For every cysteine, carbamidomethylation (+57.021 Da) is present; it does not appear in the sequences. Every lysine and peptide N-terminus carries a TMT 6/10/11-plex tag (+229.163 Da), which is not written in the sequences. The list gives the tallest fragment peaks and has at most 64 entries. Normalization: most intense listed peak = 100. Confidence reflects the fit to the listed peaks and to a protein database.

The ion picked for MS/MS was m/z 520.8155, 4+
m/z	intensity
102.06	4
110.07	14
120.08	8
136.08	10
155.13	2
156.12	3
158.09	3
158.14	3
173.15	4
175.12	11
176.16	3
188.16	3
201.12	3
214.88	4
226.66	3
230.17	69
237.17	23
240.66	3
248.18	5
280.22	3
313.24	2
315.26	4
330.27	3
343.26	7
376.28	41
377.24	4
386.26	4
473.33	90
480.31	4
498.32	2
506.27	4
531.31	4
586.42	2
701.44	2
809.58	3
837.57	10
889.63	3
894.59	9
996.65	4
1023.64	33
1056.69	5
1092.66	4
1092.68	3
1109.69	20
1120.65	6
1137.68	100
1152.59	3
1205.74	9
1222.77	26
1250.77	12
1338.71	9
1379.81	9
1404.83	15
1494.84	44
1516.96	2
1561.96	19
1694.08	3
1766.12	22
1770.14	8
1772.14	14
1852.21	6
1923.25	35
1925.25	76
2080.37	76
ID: LHKGENIEDIPK, almost certain, 99%
Calculated mass: 2079.2297 Da; Explained intensity: 57%; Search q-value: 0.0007; Source protein: Coiled-coil domain-containing protein 25 (CCDC25, Q86WR0); Taxon: Homo sapiens; Stretches of unproven order: none
Annotated peaks: E immonium 102.06, H immonium 110.07, whole tag 230.17, y2(2+) 237.17, b2(2+) 240.66, a1 315.26, b1 343.26, y1 376.28, y2 473.33, b2 480.31, y3 586.42, y4 701.44, a3 809.58, b3 837.57, b4 894.59, b5 1023.64, a6 1109.69, b6-17 1120.65, b6 1137.68, a7 1222.77, b7 1250.77, b8 1379.81, b9 1494.84

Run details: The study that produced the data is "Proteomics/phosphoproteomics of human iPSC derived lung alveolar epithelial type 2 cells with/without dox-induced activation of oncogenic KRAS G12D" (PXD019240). The sample originates from Homo sapiens. The sample: strain: iPSC line with NKX2-1 GFP and SFTPC tdTomato reporters; material: iPSC-derived alveolar epithelial type 2 cells; genotype: doxycycline-inducible KRAS G12D in AAVS1; extract: whole proteome; tmt mix: doxycycline vs vehicle. The proteins underwent trypsin digestion. Mass spectrometer: Q Exactive HF-X. Fragment m/z values are singly charged equivalents where a charge could be assigned, and as recorded otherwise.